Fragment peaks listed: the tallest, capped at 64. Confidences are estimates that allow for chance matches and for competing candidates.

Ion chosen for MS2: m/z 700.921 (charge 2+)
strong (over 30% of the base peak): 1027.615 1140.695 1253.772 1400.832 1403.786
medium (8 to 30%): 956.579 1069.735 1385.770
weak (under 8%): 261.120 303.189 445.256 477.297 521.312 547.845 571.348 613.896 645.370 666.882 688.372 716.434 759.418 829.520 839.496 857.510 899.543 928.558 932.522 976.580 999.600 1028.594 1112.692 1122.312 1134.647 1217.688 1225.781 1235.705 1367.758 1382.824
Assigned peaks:
857.51,b8
956.58,b9 +V
1027.62,b10 +A
1140.70,b11 +I
1253.77,b12 +L
839.50,b8-H2O
829.52,a8
1225.78,a12
1400.83,prec
Interpretation: LKSKVDSVVAILE - 90%
Formula: C63H113N15O20
Bonds covered: 5 of 12
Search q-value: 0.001
Protein: Eukaryotic translation initiation factor 3 subunit E (eif-3.E, O61820)
Residues: 81-93
Organism: Caenorhabditis elegans
Observed mass: 1399.827 Da
Order taken from the database: L1-V8

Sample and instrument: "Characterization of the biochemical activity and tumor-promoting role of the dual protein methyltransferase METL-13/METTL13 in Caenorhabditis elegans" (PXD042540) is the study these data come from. The biological source of the sample is Caenorhabditis elegans. Digestion enzyme: Glu-C.